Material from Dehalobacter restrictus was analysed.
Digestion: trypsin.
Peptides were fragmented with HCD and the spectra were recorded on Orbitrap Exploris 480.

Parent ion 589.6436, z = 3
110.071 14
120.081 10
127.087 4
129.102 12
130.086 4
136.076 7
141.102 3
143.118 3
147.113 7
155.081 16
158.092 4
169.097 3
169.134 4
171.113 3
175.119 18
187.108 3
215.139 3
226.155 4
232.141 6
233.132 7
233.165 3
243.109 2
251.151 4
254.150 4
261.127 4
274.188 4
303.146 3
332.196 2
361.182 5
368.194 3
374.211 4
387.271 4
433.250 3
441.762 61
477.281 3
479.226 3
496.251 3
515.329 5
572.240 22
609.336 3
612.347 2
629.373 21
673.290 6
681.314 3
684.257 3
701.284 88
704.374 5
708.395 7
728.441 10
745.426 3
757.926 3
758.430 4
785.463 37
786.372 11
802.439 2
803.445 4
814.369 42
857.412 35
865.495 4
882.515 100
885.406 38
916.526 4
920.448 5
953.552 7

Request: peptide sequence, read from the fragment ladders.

Taking the precursor at m/z 589.6436 with its charge of 3+, we get a neutral mass of 1765.909 Da.

Stepping through the y ions from the C-terminus, beginning from water plus a proton (19.018):
y1 175.119: +156.101 = R
y2 274.188: +99.069 = V
y3 387.271: +113.083 = L/I
y4 515.329: +128.058 = Q
y5 629.373: +114.044 = N
y6 728.441: +99.068 = V
y7 785.463: +57.022 = G
y8 882.515: +97.052 = P
y9 953.552: +71.037 = A
From the last y ion to the whole peptide (MH+): 813.36 = a gap of unknown composition

From the N-terminus, the b series, with one proton (1.007) as its origin:
b ion 572.240: +571.233 = a gap of unknown composition
b ion 701.284: +129.044 = E
b ion 814.369: +113.085 = L/I
b ion 885.406: +71.037 = A

That gives <571.233>ELAPGVNQLVR; these steps do not settle the rest. L stands for leucine or isoleucine, which have the same mass.

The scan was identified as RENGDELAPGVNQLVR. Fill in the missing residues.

RENGD weighs 571.235, for the gap of 571.233.
Total: 1765.907 Da calculated, 1765.909 Da from the precursor.

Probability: 0.99
Peak identities: 127.087 (internal PG-CO); 141.102 (internal AP-CO); 155.081 (internal PG); 158.092 (y1-NH3); 169.097 (internal AP); 175.119 (y1); 243.109 (internal NQ); 254.150 (internal PGV); 274.188 (y2); 368.194 (internal PGVN); 387.271 (y3); 433.250 (y8-NH3^2); 441.762 (y8^2); 477.281 (y9^2); 496.251 (internal PGVNQ); 515.329 (y4); 572.240 (b5); 609.336 (internal PGVNQL); 612.347 (y5-NH3); 629.373 (y5); 673.290 (a6); 684.257 (b6-NH3); 701.284 (b6); 728.441 (y6); 785.463 (y7); 786.372 (a7); 814.369 (b7); 857.412 (a8); 865.495 (y8-NH3); 882.515 (y8); 885.406 (b8); 953.552 (y9)